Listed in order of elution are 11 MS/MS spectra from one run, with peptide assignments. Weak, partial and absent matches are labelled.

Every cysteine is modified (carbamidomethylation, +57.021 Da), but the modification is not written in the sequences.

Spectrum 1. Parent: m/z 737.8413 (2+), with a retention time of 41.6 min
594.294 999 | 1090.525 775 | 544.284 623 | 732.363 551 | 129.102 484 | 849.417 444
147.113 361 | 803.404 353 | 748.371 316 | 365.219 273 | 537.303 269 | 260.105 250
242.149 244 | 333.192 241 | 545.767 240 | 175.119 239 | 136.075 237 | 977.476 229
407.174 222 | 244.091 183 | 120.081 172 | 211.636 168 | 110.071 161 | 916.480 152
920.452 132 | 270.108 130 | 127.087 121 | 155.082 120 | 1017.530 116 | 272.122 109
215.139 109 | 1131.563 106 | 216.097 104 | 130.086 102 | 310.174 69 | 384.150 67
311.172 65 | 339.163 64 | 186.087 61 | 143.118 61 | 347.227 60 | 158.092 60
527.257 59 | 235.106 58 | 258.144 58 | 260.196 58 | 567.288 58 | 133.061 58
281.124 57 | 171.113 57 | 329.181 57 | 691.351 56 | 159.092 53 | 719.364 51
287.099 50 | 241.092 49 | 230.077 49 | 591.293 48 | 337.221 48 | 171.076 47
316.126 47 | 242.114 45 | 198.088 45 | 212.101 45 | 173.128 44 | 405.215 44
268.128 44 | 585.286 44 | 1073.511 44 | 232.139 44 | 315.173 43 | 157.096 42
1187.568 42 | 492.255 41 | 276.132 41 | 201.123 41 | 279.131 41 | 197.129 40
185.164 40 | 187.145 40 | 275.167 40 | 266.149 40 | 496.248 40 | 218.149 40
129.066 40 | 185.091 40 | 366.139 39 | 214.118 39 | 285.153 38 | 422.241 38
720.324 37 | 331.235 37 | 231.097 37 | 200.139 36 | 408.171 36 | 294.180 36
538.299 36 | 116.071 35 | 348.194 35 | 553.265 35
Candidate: no reliable match
Measured neutral mass: 1473.668 Da

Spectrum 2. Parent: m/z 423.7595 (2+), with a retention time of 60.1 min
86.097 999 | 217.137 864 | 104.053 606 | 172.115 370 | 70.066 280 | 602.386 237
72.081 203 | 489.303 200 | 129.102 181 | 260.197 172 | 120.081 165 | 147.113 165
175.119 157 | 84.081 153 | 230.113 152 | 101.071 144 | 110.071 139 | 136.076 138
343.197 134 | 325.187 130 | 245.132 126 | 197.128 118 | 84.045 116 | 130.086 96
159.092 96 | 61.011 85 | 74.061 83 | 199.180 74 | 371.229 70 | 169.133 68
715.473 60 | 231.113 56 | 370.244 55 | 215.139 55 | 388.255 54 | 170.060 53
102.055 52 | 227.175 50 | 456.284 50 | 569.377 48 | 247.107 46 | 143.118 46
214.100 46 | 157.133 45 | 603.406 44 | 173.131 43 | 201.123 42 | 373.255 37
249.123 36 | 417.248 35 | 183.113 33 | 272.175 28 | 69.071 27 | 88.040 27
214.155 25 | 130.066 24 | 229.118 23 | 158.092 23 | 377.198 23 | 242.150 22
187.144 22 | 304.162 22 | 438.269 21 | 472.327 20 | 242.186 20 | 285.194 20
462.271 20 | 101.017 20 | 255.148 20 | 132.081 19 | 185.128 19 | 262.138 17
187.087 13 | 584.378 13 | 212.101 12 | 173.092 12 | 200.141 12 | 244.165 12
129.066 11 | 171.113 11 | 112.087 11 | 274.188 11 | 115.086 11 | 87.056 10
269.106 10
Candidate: MLITQLK
How sure: 95%
Precursor error: -0.0 ppm; Share of listed intensity explained: 65%; Bonds covered: 6 of 6; Measured neutral mass: 845.504 Da
Interpreted peaks:
  147.113 y1
  260.197 y2
  388.255 y3
  489.303 y4
  602.386 y5
  715.473 y6
  245.132 b2
  129.102 y1-H2O
  130.086 y1-NH3
  242.186 y2-H2O
  370.244 y3-H2O
  371.229 y3-NH3
  584.378 y5-H2O
  217.137 a2
  187.144 internal-IT-CO
  197.128 internal-IT-H2O
  199.180 internal-LI-CO
  212.101 internal-TQ-H2O
  214.155 internal-QL-CO
  215.139 internal-IT
  227.175 internal-LI
  230.113 internal-TQ
  242.150 internal-QL
  325.187 internal-ITQ-H2O
  343.197 internal-ITQ
  456.284 internal-LITQ
  74.061 imm. T
  84.045 imm. Q-NH3
  84.081 imm. K-NH3
  86.097 imm. L/I
  101.071 imm. Q
  104.053 imm. M

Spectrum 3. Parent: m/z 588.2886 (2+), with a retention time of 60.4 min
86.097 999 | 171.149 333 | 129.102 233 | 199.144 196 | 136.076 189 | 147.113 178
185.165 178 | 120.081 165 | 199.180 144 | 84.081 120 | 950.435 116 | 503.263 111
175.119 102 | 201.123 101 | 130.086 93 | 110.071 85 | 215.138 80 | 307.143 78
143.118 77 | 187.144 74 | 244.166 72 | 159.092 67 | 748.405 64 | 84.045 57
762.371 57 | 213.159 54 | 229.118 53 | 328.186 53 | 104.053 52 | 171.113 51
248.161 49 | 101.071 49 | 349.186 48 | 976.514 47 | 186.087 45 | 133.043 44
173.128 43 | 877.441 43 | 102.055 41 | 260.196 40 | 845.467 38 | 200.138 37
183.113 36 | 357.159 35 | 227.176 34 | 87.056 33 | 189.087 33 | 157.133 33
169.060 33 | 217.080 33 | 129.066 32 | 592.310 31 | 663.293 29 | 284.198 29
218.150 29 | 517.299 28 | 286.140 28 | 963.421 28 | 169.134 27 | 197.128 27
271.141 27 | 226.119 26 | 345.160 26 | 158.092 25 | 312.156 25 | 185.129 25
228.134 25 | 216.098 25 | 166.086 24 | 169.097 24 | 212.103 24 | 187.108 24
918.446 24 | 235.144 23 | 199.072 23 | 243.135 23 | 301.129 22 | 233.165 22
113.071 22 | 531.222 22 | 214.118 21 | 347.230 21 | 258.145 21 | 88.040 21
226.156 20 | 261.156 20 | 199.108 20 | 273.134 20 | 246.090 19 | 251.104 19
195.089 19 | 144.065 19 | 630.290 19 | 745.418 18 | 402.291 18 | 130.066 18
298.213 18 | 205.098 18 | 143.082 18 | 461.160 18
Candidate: IVNWCPVCK
How sure: 60%
Runners-up: something else (prob. 40%)
Measured neutral mass: 1174.563 Da
Interpreted peaks:
  147.113 y1
  307.143 y2
  503.263 y4
  663.293 y5
  963.421 y7
  213.159 b2
  129.102 y1-H2O
  130.086 y1-NH3
  185.165 a2
  357.159 internal-CPV
  461.160 internal-NWC
  84.081 imm. K-NH3
  86.097 imm. L/I
  87.056 imm. N
  133.043 imm. C(cam)
  159.092 imm. W

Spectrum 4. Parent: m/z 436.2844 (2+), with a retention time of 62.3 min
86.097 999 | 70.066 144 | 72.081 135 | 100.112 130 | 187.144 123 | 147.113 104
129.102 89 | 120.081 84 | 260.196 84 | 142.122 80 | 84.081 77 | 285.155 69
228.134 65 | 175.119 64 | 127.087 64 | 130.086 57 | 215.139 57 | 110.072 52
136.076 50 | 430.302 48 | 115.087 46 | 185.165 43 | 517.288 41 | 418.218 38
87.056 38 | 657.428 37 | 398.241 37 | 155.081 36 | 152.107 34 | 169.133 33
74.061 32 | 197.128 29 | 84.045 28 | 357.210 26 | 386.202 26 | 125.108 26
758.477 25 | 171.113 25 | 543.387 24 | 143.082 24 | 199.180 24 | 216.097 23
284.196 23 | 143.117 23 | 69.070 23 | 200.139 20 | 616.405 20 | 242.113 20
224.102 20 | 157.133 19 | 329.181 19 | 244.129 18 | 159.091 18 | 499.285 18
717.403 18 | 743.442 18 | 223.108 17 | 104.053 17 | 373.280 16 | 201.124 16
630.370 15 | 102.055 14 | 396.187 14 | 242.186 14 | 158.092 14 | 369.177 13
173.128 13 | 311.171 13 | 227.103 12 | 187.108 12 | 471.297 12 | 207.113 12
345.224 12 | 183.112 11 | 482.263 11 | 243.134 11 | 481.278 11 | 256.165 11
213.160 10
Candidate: LTNLGILK
How sure: 45%
Runners-up: LTNLGIIK (prob. 45%)
The sequence fits with Ile and with Leu.
Measured neutral mass: 870.554 Da
Interpreted peaks (best match):
  147.113 y1
  260.196 y2
  373.280 y3
  430.302 y4
  543.387 y5
  657.428 y6
  758.477 y7
  215.139 b2
  329.181 b3
  499.285 b5
  129.102 y1-H2O
  130.086 y1-NH3
  242.186 y2-H2O
  197.128 b2-H2O
  311.171 b3-H2O
  481.278 b5-H2O
  482.263 b5-NH3
  187.144 a2
  143.117 internal-LG-CO
  171.113 internal-LG
  200.139 internal-NL-CO
  216.097 internal-TN
  228.134 internal-NL
  284.196 internal-LGI
  285.155 internal-NLG
  386.202 internal-TNLG
  398.241 internal-NLGI
  74.061 imm. T
  84.081 imm. K-NH3
  86.097 imm. L/I
  87.056 imm. N

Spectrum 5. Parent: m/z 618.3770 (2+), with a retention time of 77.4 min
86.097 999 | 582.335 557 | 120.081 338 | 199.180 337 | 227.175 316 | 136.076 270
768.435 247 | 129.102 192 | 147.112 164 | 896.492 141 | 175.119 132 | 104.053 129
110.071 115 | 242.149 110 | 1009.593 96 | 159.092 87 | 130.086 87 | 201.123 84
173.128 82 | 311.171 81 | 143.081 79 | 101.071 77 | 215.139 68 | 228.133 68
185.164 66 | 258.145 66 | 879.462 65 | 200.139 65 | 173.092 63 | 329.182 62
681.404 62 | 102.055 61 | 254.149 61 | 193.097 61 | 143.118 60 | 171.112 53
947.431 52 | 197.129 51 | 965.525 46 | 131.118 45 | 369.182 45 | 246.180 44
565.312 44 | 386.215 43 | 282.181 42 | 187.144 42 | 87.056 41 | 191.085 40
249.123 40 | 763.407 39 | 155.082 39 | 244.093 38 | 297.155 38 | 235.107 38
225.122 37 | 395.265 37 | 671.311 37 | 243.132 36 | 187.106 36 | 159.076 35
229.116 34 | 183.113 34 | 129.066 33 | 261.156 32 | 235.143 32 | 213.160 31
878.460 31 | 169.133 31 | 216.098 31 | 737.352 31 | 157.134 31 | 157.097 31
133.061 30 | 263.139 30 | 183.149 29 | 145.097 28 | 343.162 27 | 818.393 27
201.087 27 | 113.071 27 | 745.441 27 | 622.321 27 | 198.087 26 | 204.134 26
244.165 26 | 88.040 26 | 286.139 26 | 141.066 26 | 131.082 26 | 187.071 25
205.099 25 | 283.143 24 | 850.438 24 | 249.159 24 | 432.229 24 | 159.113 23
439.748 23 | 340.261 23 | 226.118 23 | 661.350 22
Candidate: LLLQSVPVGPGR
How sure: 95%
Precursor error: -0.3 ppm; Share of listed intensity explained: 50%; Bonds covered: 7 of 11; Measured neutral mass: 1234.739 Da
Interpreted peaks:
  175.119 y1
  386.215 y4
  582.335 y6
  681.404 y7
  768.435 y8
  896.492 y9
  227.175 b2
  340.261 b3
  565.312 y6-NH3
  879.462 y9-NH3
  439.748 y9-H2O^2
  199.180 a2
  129.102 internal-VG-CO
  155.082 internal-GP
  157.097 internal-VG
  159.113 internal-SV-CO
  169.133 internal-VP-CO
  187.106 internal-SV
  197.129 internal-VP
  198.087 internal-QS-H2O
  216.098 internal-QS
  242.149 internal-LQ
  254.149 internal-PVG
  311.171 internal-VGPG
  329.182 internal-LQS
  86.097 imm. L/I
  101.071 imm. Q

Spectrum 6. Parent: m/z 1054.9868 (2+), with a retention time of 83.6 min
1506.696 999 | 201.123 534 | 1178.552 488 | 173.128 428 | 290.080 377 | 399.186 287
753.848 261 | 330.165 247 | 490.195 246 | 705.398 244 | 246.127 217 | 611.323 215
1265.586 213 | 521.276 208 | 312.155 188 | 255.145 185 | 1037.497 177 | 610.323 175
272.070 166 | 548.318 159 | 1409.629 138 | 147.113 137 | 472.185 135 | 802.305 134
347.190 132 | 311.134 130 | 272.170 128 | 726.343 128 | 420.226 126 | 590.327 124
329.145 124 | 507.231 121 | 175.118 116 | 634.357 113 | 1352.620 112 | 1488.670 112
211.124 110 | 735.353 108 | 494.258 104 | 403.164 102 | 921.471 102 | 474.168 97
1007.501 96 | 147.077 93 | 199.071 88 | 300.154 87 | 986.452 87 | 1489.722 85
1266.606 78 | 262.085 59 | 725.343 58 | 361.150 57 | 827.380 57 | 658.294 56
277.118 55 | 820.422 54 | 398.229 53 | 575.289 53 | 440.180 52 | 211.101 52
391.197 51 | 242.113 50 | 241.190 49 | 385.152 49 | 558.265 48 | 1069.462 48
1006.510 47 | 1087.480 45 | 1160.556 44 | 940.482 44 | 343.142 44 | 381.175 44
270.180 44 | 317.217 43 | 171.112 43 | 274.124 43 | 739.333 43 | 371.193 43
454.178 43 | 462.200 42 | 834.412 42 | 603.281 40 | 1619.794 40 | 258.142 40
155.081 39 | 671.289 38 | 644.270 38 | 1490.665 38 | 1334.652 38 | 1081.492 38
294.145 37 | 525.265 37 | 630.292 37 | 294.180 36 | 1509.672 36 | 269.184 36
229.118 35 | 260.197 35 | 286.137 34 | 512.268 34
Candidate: unassigned
Measured neutral mass: 2107.959 Da

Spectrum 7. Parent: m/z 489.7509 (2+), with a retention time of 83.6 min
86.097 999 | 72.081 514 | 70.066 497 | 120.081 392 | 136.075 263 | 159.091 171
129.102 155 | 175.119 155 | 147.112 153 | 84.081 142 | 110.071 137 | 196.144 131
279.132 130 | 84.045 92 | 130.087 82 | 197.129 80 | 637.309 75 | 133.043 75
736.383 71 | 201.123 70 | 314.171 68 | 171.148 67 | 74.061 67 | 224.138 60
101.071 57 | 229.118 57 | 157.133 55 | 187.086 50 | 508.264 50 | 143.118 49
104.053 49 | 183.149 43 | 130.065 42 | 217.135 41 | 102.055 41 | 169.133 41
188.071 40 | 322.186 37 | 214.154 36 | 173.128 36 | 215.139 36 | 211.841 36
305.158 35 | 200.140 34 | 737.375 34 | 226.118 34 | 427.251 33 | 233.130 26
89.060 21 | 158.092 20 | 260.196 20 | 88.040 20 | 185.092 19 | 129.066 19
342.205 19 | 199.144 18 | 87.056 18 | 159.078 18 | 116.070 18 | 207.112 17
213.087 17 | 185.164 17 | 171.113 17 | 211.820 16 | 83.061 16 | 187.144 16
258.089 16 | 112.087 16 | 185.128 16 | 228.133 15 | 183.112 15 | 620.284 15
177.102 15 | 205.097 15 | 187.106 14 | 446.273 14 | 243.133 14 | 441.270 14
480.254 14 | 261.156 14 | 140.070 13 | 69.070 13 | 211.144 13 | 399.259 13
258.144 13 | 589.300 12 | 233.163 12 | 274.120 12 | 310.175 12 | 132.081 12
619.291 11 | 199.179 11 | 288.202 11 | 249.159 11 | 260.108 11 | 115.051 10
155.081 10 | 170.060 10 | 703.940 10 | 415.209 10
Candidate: unidentified
Measured neutral mass: 977.487 Da

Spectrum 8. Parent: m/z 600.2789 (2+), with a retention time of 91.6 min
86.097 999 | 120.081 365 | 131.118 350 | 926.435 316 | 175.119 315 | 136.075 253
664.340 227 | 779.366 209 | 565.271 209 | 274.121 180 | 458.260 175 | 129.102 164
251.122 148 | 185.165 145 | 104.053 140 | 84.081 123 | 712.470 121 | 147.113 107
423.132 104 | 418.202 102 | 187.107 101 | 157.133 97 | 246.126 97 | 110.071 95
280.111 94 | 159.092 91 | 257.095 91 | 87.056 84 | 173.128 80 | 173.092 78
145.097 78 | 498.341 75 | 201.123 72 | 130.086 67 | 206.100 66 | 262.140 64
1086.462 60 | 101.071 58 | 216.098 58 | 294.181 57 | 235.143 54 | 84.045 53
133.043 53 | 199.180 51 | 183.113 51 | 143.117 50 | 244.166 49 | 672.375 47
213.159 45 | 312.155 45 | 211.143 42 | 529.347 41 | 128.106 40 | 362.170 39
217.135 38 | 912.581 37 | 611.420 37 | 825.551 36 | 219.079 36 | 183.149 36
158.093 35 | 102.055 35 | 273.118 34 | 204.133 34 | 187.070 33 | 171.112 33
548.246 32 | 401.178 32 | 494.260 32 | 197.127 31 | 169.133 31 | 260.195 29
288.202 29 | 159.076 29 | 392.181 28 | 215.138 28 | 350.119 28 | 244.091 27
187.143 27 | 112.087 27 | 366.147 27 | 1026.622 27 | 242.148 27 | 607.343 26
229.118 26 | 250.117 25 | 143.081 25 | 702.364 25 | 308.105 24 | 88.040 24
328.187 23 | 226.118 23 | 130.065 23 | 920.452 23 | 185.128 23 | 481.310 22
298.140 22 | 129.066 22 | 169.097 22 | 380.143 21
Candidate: LCFDVFGADR
How sure: 99%
Precursor error: -0.7 ppm; Share of listed intensity explained: 42%; Bonds covered: 7 of 9; Measured neutral mass: 1198.543 Da
Interpreted peaks:
  175.119 y1
  418.202 y4
  565.271 y5
  664.340 y6
  779.366 y7
  926.435 y8
  1086.462 y9
  274.121 b2
  158.093 y1-NH3
  273.118 y2-NH3
  401.178 y4-NH3
  548.246 y5-NH3
  246.126 a2
  244.091 internal-GAD
  362.170 internal-FDV
  423.132 internal-CFD
  86.097 imm. L/I
  88.040 imm. D
  112.087 imm. R-NH3
  120.081 imm. F
  133.043 imm. C(cam)

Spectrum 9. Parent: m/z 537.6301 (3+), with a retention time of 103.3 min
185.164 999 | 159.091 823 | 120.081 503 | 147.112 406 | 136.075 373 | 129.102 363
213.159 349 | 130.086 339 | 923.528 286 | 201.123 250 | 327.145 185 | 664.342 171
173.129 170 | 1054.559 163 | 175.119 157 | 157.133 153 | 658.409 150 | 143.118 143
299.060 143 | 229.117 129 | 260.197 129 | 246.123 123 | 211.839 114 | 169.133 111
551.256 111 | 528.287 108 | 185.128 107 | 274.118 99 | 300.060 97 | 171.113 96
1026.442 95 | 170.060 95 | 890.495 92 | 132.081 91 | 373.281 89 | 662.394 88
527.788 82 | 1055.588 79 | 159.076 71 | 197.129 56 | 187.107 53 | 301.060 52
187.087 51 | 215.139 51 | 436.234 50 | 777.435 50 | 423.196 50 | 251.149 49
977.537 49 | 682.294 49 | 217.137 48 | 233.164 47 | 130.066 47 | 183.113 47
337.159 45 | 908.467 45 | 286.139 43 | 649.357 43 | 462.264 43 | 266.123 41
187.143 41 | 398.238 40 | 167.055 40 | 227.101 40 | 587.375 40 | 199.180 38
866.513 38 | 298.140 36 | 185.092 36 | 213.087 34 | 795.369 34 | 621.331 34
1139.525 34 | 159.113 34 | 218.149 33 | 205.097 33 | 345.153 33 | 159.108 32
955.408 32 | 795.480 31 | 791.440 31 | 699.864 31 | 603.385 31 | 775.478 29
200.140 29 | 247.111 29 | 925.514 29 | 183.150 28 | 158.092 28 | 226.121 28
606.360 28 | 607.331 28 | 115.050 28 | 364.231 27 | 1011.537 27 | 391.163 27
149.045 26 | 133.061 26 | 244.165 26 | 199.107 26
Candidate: LTTDEKQHVADLIK
How sure: 90%
Precursor error: +0.6 ppm; Share of listed intensity explained: 19%; Bonds covered: 7 of 13; Measured neutral mass: 1609.868 Da
Interpreted peaks:
  147.112 y1
  260.197 y2
  373.281 y3
  187.143 y3^2
  658.409 y6
  795.480 y7
  398.238 y7^2
  923.528 y8
  462.264 y8^2
  215.139 b2
  129.102 y1-H2O
  130.086 y1-NH3
  197.129 b2-H2O

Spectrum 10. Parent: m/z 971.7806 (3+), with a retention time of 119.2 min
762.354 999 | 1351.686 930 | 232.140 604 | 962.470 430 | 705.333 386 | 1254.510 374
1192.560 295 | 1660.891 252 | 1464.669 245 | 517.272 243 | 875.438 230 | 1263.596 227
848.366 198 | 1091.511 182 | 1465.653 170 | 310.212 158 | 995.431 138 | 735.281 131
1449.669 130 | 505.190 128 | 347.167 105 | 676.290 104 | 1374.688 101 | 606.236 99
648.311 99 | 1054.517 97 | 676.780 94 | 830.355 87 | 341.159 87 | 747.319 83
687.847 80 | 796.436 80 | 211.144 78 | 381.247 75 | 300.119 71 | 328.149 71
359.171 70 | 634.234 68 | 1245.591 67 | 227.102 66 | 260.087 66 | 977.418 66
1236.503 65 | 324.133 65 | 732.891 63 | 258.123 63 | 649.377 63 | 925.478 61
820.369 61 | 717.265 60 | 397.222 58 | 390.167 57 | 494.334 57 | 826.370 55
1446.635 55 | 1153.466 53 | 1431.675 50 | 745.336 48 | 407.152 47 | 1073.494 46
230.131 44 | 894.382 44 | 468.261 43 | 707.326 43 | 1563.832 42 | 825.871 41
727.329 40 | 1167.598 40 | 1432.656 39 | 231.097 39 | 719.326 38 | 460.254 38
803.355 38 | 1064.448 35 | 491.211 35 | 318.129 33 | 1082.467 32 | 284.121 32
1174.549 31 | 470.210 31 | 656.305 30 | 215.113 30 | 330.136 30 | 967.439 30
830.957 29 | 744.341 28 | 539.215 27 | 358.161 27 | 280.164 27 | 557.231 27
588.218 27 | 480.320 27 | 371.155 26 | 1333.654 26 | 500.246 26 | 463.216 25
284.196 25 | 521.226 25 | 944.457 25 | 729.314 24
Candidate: TPEYDELFSGDPIWATESIGGMGLDGR
How sure: 99%
Precursor error: +0.9 ppm; Share of listed intensity explained: 66%; Bonds covered: 21 of 26; Measured neutral mass: 2912.320 Da
Interpreted peaks:
  232.140 y2
  347.167 y3
  460.254 y4
  517.272 y5
  648.311 y6
  705.333 y7
  762.354 y8
  875.438 y9
  962.470 y10
  1091.511 y11
  1192.560 y12
  1263.596 y13
  1449.669 y14
  328.149 b3
  491.211 b4
  606.236 b5
  735.281 b6
  848.366 b7
  995.431 b8
  1082.467 b9
  1254.510 b11
  215.113 y2-NH3
  330.136 y3-NH3
  500.246 y5-NH3
  744.341 y8-H2O
  944.457 y10-H2O
  1073.494 y11-H2O
  1174.549 y12-H2O
  1245.591 y13-H2O
  1431.675 y14-H2O
  1432.656 y14-NH3
  717.265 b6-H2O
  830.355 b7-H2O
  977.418 b8-H2O
  1064.448 b9-H2O
  1236.503 b11-H2O
  1446.635 b13-H2O
  463.216 a4
  820.369 a7
  967.439 a8
  211.144 internal-PI
  227.102 internal-PE
  231.097 internal-TE
  258.123 internal-WA
  260.087 internal-SGD
  300.119 internal-TES-H2O
  318.129 internal-TES
  341.159 internal-WAT-H2O
  358.161 internal-DEL
  359.171 internal-WAT
  390.167 internal-PEY
  397.222 internal-PIW
  407.152 internal-FSGD
  468.261 internal-PIWA
  505.190 internal-PEYD
  521.226 internal-YDEL
  634.234 internal-PEYDE
  747.319 internal-PEYDEL
Further peaks fit a co-eluting peptide: ALVPVLPSIEEFPYTIR (2+), giving b3 284.196, b4 381.247, b5 480.320, y6 796.436, y7 925.478, y8 1054.517, y9 1167.598, y11 1351.686, y13 1563.832, y14 1660.891

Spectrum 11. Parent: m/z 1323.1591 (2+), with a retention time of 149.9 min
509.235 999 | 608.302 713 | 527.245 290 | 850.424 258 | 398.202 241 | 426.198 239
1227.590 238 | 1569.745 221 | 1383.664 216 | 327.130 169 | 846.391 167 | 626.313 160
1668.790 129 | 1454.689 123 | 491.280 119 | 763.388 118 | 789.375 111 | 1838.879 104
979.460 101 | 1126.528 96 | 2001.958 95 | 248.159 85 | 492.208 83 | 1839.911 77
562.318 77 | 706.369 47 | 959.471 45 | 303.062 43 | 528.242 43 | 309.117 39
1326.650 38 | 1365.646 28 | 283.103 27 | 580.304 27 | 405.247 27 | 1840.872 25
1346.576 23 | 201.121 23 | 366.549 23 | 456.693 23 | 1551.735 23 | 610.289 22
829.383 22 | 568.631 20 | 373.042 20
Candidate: no confident match
Measured neutral mass: 2644.304 Da

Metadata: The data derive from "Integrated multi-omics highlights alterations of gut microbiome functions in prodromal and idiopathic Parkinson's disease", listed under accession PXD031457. Sample details: organism: human gut metagenome; material: feces. Cleaved with trypsin. Recorded on Q Exactive HF.